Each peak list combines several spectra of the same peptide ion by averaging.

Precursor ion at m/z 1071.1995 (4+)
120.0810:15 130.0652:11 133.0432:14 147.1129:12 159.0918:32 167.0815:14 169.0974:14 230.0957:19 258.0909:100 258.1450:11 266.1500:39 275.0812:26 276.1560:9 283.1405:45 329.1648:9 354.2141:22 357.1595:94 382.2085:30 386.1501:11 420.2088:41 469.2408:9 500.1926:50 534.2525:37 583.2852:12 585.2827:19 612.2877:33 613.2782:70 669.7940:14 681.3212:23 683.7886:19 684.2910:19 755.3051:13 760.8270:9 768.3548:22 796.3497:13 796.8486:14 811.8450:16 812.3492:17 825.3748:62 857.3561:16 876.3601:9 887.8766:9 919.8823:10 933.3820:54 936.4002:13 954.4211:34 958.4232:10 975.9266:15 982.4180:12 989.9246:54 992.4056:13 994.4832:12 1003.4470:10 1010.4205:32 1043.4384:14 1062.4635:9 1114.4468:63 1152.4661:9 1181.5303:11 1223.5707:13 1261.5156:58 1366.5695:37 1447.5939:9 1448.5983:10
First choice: PC[Carbamidomethyl]VPPSC[Carbamidomethyl]HGC[Carbamidomethyl]TLPGAC[Carbamidomethyl]NIPANVSNC[Carbamidomethyl]NWFC[Carbamidomethyl]EGSFNGSEK
Confidence: 99%
Chemical formula: C178H265N53O59S6; Share of listed intensity explained: 76%; Cleavages seen: 20 of 37; Taxon: Homo sapiens; Order not fixed by the main ion series: P1-C2, P4-G9, C10-L12, P13-G14, P19-N26, G35-S36
Assigned peaks: b2 258.0909 | b3 357.1595 | PGAC[Carbamidomethyl]NI internal 613.2782 | y10 1114.4468 | y8 825.3748 | y11 1261.5156 | b17++ 933.3820 | b18++ 989.9246 | PGAC[Carbamidomethyl]N internal 500.1926 | PAN internal 283.1405 | y4 420.2088 | y5 534.2525 | b12 1366.5695 | y9 954.4211 | imm W 159.0918 | PANV internal 382.2085 | C[Carbamidomethyl]N internal 275.0812 | y6 681.3212 | y7 768.3548 | b12++ M+1 684.2910 | b12++ 683.7886 | a2 230.0957 | imm F 120.0810 | b15++ M+1 796.8486 | PA internal 169.0974 | imm C(cam) 133.0432 | b15++ 796.3497 | y9-H2O 936.4002 | b9 992.4056 | y1 147.1129 | PANVSN internal 583.2852 | PGAC[Carbamidomethyl] internal 386.1501 | y2-H2O 258.1450 | y12 M+1 1448.5983 | b14++ 760.8270 | a3 329.1648 | b16++ 876.3601 | PANVS internal 469.2408 | y12 1447.5939 | y2 276.1560

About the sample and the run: Origin (species): Homo sapiens. Fragmentation mode: HCD.